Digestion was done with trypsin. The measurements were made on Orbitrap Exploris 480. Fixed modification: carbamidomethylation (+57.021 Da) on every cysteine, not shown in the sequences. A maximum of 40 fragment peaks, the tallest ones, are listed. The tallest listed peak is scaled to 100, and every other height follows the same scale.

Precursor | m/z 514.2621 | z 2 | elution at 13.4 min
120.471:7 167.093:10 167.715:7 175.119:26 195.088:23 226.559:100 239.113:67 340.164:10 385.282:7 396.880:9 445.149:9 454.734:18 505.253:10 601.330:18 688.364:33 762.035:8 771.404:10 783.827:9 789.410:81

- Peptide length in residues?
  Number of residues: 9.

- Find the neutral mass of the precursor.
  It is 1026.510 Da, since (m/z − 1.00728) × 2 gives that value.

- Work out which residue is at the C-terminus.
  Residue: arginine (R).

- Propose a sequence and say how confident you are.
  THTSPSIER
Probability: 0.99

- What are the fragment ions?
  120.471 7 n/a
167.093 10 n/a
167.715 7 n/a
175.119 26 y1
195.088 23 n/a
226.559 100 n/a
239.113 67 b2
340.164 10 b3
385.282 7 n/a
396.880 9 n/a
445.149 9 n/a
454.734 18 y8-H2O++
505.253 10 p-H2O++
601.330 18 y5
688.364 33 y6
762.035 8 n/a
771.404 10 y7-H2O
783.827 9 n/a
789.410 81 y7

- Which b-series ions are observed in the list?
  b2 and b3.

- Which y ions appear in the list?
  y1, y5, y6 and y7.

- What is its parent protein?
  Ornithine aminomutase (ENT78_11470, A0A7V4NGR5, Fervidobacterium pennivorans), residues 44 to 52 (not unique: other genes encoding it, 4).

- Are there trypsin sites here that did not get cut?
  Zero.